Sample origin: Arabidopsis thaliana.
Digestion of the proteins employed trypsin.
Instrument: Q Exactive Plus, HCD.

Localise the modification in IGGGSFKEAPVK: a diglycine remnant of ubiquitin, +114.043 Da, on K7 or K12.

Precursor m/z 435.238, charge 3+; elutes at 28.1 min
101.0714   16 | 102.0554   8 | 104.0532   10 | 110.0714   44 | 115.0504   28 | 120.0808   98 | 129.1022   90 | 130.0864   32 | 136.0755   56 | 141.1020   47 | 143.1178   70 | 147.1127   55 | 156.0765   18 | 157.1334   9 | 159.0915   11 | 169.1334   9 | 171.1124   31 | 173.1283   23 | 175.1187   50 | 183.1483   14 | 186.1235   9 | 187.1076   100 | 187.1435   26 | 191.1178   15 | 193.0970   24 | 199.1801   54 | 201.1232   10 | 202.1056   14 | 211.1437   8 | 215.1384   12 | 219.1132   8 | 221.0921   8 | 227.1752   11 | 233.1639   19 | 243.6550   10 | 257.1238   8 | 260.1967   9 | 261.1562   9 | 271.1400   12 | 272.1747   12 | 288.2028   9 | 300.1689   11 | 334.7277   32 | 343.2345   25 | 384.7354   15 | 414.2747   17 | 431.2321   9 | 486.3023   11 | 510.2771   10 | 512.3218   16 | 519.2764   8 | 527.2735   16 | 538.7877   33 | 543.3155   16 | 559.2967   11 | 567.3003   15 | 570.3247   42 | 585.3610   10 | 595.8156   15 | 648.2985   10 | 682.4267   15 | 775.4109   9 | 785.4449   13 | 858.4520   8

Ion evidence (y1 at 147.1127, y3 at 343.2345 and y4 at 414.2747) fits K7, not K12. K7 is the site: IGGGSFK[+114.0429]EAPVK.

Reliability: confident
Labelled peaks: 147.1127 is y1, 343.2345 is y3, 414.2747 is y4, 543.3155 is y5, 785.4449 is y6, 510.2771 is y8²⁺, 538.7877 is y9²⁺, 567.3003 is y10²⁺, 595.8156 is y11²⁺, 171.1124 is b2, 129.1022 is y1-H2O, 130.0864 is y1-NH3, 143.1178 is a2, 102.0554 is imm E, 120.0808 is imm F